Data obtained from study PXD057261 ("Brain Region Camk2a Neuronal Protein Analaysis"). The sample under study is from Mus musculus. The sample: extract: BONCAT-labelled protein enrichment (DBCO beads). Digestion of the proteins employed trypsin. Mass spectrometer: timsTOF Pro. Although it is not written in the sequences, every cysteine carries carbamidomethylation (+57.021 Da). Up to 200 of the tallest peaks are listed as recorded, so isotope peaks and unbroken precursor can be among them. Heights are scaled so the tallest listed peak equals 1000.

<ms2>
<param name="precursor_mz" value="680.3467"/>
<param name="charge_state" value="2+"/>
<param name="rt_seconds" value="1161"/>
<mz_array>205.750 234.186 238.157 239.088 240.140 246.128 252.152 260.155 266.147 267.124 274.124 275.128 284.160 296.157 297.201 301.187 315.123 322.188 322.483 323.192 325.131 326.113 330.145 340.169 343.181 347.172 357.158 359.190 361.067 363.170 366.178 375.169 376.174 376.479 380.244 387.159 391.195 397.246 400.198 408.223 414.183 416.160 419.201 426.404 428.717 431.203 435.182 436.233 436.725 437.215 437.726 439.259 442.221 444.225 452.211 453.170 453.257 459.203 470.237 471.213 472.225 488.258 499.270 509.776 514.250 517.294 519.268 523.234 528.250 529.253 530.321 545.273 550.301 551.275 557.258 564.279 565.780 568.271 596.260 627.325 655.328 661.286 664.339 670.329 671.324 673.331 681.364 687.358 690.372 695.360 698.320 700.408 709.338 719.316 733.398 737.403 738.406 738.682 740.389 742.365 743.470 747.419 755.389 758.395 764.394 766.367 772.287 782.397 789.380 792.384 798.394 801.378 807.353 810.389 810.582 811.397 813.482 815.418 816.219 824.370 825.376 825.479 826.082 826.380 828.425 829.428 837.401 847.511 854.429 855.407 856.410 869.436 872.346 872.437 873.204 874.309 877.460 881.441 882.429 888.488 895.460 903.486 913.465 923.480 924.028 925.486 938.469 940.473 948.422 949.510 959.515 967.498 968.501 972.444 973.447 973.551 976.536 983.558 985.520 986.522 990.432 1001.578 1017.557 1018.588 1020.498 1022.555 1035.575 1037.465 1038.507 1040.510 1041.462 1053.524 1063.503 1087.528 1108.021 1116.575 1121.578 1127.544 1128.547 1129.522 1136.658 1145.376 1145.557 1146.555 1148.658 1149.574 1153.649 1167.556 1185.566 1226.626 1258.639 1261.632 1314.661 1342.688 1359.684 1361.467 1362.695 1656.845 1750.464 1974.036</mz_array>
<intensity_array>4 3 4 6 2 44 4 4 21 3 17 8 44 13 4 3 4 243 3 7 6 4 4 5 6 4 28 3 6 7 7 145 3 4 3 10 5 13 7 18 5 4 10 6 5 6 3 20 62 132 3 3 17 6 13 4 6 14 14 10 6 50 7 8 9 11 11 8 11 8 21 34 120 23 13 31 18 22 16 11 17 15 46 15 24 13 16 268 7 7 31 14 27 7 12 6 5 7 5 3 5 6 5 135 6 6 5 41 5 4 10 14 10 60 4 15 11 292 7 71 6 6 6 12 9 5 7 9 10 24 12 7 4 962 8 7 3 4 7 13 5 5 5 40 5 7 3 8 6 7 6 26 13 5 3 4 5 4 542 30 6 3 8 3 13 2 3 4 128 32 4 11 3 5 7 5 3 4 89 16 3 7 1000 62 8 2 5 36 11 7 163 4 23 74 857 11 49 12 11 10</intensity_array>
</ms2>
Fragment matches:
ion	m/z
y2 +FR	322.188
y3 +D	437.215
y4 +I	550.301
y5 +H	687.358
y6 +A	758.395
y7 +G	815.418
y8 +G	872.437
y8^2+	436.725
y9 +L	985.520
y10 +C	1145.557
y11 +L	1258.639
b3 +TLC	375.169
b4 +L	488.258
b5 +G	545.273
b7 +GA	673.331
b8 +H	810.389
b9 +I	923.480
b10 +D	1038.507
b11 +F	1185.566
y3-H2O	419.201
y5-NH3	670.329
y6-H2O	740.389
y7-NH3	798.394
y8-H2O	854.429
y8-NH3	855.407
y9-H2O	967.498
y10-H2O	1127.544
y10-NH3	1128.547
y10-H2O^2+	564.279
b3-H2O	357.158
b4-H2O	470.237
b7-H2O	655.328
b8-H2O	792.384
b10-H2O	1020.498
b11-H2O	1167.556
a3	347.172
a8	782.397
precursor	1359.684
LC-CO internal	246.128
LC internal	274.124
HID internal	366.178
LCLG internal	444.225
y2 iso1	323.192
b3 iso1	376.174
b8 iso1	811.397
y8-NH3 iso1	856.410
y9-H2O iso1	968.501
y9 iso1	986.522
y10 iso1	1146.555
Leading candidate: TLCLGGAHIDFR - secure, 99%
Modifications: only the fixed ones
Formula: C59H94N18O17S
Precursor error: +1.7 ppm
Cleavages seen: 11 of 11
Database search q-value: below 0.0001
From protein: SH3 and multiple ankyrin repeat domains protein 1 (Shank1, D3YZU1)
Residues: 232-243
Protein's organism: Mus musculus
Order not fixed by the main ion series: none